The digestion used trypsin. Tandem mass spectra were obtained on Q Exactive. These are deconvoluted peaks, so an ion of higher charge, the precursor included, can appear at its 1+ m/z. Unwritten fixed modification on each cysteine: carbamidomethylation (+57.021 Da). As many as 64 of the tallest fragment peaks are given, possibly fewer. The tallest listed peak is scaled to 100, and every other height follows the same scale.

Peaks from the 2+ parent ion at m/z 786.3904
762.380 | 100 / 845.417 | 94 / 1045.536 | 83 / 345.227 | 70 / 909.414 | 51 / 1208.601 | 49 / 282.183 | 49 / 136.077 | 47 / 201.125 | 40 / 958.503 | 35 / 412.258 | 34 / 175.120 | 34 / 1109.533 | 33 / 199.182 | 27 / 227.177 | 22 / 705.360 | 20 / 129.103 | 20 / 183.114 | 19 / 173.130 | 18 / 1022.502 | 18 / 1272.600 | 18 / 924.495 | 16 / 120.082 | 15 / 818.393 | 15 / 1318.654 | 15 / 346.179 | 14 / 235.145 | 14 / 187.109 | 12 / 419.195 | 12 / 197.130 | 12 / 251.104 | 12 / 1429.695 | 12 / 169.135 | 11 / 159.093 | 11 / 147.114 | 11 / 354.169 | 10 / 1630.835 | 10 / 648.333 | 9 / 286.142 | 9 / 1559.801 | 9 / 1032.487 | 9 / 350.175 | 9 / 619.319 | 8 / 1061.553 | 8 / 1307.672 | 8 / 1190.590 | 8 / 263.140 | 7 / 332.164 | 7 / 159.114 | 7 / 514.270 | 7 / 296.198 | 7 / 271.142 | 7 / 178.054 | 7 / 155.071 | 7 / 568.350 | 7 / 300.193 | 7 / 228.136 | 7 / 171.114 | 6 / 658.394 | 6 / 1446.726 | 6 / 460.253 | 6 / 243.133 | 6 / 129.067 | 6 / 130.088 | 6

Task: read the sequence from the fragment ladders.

The neutral mass of the precursor (m/z 786.3904, 2+) is 1570.766 Da.

y series, C-terminal residue first, counted from water plus a proton (19.018):
y1 175.120: +156.102 = R
y3 345.227: +170.107 = a gap that may be A + V, or G + L/I (this step gives no order)
y4 460.253: +115.026 = D
y6 648.333: +188.080 = a gap that may be G + M, or S + T (this step gives no order)
y7 705.360: +57.027 = G
y8 762.380: +57.020 = G
y9 909.414: +147.034 = M(+15.99)
y10 1022.502: +113.088 = L/I
y11 1109.533: +87.031 = S
y12 1272.600: +163.067 = Y
End of the y ladder to MH+: 299.17 = a gap that may be L/I + W (this step gives no order)

b-ion ladder, read starting at the N-terminus, from a single proton (1.007):
b2 201.125: +200.118 = a gap that may be L/I + S, or T + V (this step gives no order)
b3 300.193: +99.068 = V

That gives [200.118 Da]VYSLM(+15.99)GG[188.080 Da]D[170.107 Da]R; these steps do not settle the rest. L is written for L/I.

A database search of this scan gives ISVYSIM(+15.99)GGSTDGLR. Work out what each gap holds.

200.118: IS, 200.116 by calculation
188.080: ST, 188.080 by calculation
170.107: GL, 170.106 by calculation
Calculated mass 1570.766 Da; observed 1570.766 Da.

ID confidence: 0.99
What each peak is: 175.120 (y1+), 345.227 (y3+), 460.253 (y4+), 648.333 (y6+), 705.360 (y7+), 762.380 (y8+), 909.414 (y9+), 1022.502 (y10+), 1109.533 (y11+), 1272.600 (y12+), 201.125 (b2+), 300.193 (b3+), 845.417 (y9-CH4SO+), 958.503 (y10-CH4SO+), 1045.536 (y11-CH4SO+), 1208.601 (y12-CH4SO+), 1307.672 (y13-CH4SO+), 183.114 (b2-H2O+), 282.183 (b3-H2O+), 173.130 (a2+), 159.114 (int. SV-CO), 171.114 (int. GL), 187.109 (int. SV), 235.145 (int. VY-CO), 251.104 (int. YS), 263.140 (int. VY), 286.142 (int. DGL), 332.164 (int. SVY-H2O), 350.175 (int. SVY), 136.077 (immonium Y)